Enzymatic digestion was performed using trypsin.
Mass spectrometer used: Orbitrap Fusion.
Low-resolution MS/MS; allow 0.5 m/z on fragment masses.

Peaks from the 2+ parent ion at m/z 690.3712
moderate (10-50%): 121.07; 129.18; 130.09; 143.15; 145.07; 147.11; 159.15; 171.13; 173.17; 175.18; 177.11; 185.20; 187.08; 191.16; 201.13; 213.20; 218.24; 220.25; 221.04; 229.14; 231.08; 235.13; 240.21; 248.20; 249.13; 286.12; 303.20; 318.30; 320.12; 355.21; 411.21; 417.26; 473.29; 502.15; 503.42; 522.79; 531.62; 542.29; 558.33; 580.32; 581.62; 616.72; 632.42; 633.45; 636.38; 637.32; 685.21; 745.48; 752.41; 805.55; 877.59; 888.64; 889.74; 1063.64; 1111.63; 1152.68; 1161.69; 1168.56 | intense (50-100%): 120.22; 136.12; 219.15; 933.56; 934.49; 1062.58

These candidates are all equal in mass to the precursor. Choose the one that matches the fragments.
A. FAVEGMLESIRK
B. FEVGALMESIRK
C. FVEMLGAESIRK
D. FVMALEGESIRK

Answer: A

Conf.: 0.99
What each peak is:
- 219.15: b2+
- 1062.58: y9+
- 933.56: y8+
- 934.49: y8+ 13C
- 191.16: a2+
- 129.18: y1-H2O+
- 503.42: y4+
- 201.13: b2-H2O+
- 1161.69: y10+
- 745.48: y6+
- 1063.64: y9+ 13C
- 318.30: b3+
- 147.11: y1+
- 632.42: y5+
- 581.62: y10++
- 303.20: y2+
- 877.59: b8+